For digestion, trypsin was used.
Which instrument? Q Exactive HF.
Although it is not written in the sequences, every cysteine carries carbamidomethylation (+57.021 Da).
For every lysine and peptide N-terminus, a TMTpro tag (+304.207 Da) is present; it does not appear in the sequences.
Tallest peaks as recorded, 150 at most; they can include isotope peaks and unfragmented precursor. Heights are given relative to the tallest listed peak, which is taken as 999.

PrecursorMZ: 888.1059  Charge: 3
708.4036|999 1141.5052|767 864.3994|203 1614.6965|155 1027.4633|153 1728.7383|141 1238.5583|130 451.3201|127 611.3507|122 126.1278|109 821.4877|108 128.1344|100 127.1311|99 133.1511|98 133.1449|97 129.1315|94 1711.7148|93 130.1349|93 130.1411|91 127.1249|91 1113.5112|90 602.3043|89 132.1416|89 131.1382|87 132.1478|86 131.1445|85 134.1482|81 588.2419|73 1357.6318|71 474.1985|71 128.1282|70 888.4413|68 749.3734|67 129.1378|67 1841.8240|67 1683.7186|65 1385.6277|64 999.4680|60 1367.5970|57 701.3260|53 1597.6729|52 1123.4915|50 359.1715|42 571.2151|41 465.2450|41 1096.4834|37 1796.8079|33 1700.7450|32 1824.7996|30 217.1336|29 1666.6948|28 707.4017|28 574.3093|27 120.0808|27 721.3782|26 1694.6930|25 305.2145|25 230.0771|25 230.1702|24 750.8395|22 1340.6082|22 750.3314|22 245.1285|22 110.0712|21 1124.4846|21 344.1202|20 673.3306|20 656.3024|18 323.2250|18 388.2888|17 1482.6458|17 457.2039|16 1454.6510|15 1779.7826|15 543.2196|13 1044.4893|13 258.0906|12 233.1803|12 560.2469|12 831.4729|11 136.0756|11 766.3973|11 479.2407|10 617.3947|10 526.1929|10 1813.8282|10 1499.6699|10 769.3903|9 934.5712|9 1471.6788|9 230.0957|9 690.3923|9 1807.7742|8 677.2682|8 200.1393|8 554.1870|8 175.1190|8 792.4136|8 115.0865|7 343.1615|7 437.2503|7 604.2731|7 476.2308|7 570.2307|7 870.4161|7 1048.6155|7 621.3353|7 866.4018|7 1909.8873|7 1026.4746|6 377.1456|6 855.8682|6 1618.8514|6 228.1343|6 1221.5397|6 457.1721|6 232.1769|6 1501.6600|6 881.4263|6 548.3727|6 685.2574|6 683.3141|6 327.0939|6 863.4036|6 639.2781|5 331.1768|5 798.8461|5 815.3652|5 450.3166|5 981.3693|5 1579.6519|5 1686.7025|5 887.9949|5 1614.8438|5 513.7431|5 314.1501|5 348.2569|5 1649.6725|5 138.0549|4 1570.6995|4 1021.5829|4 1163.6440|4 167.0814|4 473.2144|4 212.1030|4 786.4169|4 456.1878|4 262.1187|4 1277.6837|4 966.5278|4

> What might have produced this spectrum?
CHFDYNPFNDNLIPCK (confidence 0.99)

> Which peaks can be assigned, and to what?
110.0712: immonium H, 120.0808: immonium F, 126.1278: tag reporter, 127.1249: tag reporter, 127.1311: tag reporter, 128.1282: tag reporter, 128.1344: tag reporter, 129.1315: tag reporter, 129.1378: tag reporter, 130.1349: tag reporter, 130.1411: tag reporter, 131.1382: tag reporter, 131.1445: tag reporter, 132.1416: tag reporter, 132.1478: tag reporter, 133.1449: tag reporter, 133.1511: tag reporter, 134.1482: tag reporter, 136.0756: immonium Y, 200.1393: internal NL-CO, 212.1030: internal NP, 217.1336: internal PF-CO, 228.1343: internal NL, 230.0771: internal ND, 230.0957: internal PC-CO, 245.1285: internal PF, 258.0906: internal PC, 262.1187: internal FN, 305.2145: intact tag, 343.1615: internal DNL, 344.1202: internal NDN, 359.1715: internal NPF, 377.1456: internal FND, 437.2503: a1+, 451.3201: y1+, 457.2039: internal NDNL, 465.2450: b1+, 473.2144: internal NPFN, 474.1985: internal PFND, 574.3093: a2+, 588.2419: internal PFNDN, 602.3043: b2+, 611.3507: y2+, 690.3923: y3-H2O+, 701.3260: internal PFNDNL, 708.4036: y3+, 721.3782: a3+, 749.3734: b3+, 750.3314: b9++, 750.8395: b9++ isotope, 798.8461: b10-H2O++, 821.4877: y4+, 855.8682: b11-H2O++, 864.3994: b4+, 934.5712: y5+, 999.4680: a5+, 1026.4746: b14++, 1027.4633: b5+, 1048.6155: y6+, 1113.5112: a6+, 1123.4915: b6-H2O+, 1141.5052: b6+, 1163.6440: y7+, 1221.5397: b7-NH3+, 1238.5583: b7+, 1277.6837: y8+, 1357.6318: a8+, 1385.6277: b8+, 1471.6788: a9+, 1482.6458: b9-NH3+, 1499.6699: b9+, 1597.6729: b10-NH3+, 1614.6965: b10+, 1700.7450: a11+, 1711.7148: b11-NH3+, 1728.7383: b11+, 1813.8282: a12+, 1824.7996: b12-NH3+, 1841.8240: b12+

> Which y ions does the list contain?
y1, y2, y3, y4, y5, y6, y7 and y8.

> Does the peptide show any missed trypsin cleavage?
No, none.

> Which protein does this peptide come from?
Protein associated with LIN7 2, MAGUK p55 family member (Pals2, B5DFE0), residues 248 to 263.